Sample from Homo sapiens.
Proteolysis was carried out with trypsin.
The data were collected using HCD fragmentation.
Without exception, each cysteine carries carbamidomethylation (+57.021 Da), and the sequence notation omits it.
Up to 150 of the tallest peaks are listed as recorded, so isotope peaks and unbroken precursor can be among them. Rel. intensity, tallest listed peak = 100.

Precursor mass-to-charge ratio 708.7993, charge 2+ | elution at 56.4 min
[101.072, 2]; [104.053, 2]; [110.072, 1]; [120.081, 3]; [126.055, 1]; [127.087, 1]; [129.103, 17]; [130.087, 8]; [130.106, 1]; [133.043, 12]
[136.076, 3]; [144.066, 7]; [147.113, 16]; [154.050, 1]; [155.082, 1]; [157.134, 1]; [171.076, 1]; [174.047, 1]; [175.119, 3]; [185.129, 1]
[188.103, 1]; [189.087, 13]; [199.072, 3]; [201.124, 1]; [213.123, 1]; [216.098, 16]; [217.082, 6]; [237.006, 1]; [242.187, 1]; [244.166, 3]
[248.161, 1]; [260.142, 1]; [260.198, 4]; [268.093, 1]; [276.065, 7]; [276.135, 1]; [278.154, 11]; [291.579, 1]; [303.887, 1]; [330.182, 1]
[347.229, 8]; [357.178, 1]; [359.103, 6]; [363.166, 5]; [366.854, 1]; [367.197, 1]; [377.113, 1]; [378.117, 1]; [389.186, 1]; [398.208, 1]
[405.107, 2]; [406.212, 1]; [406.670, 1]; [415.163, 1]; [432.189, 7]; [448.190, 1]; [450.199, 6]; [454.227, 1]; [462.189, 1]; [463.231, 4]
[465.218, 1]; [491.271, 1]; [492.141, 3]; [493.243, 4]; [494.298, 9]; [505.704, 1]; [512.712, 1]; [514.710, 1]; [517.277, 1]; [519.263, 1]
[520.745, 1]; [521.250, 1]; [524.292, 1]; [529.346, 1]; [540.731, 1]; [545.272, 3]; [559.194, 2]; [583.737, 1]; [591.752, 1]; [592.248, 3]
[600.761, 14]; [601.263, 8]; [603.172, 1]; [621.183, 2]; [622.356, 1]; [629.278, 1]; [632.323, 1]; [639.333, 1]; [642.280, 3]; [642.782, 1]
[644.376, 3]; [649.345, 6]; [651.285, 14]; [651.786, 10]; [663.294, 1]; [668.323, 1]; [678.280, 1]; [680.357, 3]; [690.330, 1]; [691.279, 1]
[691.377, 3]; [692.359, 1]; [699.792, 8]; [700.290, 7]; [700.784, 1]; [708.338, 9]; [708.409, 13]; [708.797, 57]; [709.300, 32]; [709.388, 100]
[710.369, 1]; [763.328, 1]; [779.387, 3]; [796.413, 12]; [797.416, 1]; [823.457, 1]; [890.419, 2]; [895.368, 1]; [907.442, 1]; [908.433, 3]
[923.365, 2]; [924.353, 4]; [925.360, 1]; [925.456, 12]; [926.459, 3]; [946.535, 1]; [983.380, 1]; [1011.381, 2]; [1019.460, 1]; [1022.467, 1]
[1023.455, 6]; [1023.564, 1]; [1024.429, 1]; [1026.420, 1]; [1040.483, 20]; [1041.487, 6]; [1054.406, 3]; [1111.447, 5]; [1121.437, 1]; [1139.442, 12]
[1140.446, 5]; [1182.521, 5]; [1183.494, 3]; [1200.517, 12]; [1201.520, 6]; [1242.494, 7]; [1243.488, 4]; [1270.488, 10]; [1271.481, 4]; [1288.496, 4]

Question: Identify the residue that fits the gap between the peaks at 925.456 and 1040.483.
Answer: The step is 115.027; aspartate (D) has residue mass 115.027 and matches it.

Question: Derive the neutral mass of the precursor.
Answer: 1415.584 Da, obtained as 2 × (m/z − 1.00728).

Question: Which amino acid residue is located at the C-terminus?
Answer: Lysine (K).

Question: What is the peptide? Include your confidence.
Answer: DTCDEFRSQMK
Match confidence: confident, 99%

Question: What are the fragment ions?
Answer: 708.797 p++, 709.300 p++ 13C, 1040.483 y8, 129.103 y1-H2O, 147.113 y1, 216.098 int(SQ), 600.761 y9++, 651.285 y10++, 189.087 a2, 925.456 y7, 1139.442 b9, 1200.517 y9, 796.413 y6, 133.043 C(cam) immonium, 278.154 y2, 651.786 y10++ 13C, 1270.488 b10, 699.792 p-H2O++, 130.087 y1-NH3, 601.263 y9++ 13C, 700.290 p-H2O++ 13C, 1242.494 a10, 276.065 int(CD), 1041.487 y8 13C, 217.082 b2, 1023.455 y8-NH3, 649.345 y5, 1201.520 y9 13C, 359.103 b3-H2O, 1111.447 a9, 1140.446 b9 13C, 463.231 y7++, 1271.481 b10 13C, 924.353 b7, 493.243 y4, 1243.488 a10 13C, 926.459 y7 13C, 120.081 F immonium, 199.072 b2-H2O, 592.248 y9-NH3++, 642.280 y10-H2O++, 908.433 y7-NH3, 779.387 y6-NH3, 1183.494 y9-NH3, 492.141 b4, 1011.381 b8, 621.183 b5, 104.053 M immonium, 405.107 int(CDE), 101.072 Q immonium, 1022.467 y8-H2O, 907.442 y7-H2O, 377.113 b3, 1121.437 b9-H2O, 454.227 y7-H2O++, 260.142 y2-H2O, 632.323 y5-NH3, 797.416 y6 13C, 925.360 b7 13C, 520.745 y8++, 603.172 b5-H2O, 406.212 y3, 642.782 y10-H2O++ 13C, 591.752 y9-H2O++, 389.186 y3-NH3, 188.103 int(SQ-CO), 521.250 y8++ 13C, 130.106 y1-H2O 13C, 378.117 b3 13C

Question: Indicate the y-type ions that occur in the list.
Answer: y1, y2, y3, y4, y5, y6, y7, y8, y9 and y10.

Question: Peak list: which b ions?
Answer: b2, b3, b4, b5, b7, b8, b9 and b10.

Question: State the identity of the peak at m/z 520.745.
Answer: mz=520.745; ion=y8++; description=the last 8 residues (DEFRSQMK), charge 2+

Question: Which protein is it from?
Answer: Serine protease inhibitor Kazal-type 5 (SPINK5, Q9NQ38), residues 772 to 782.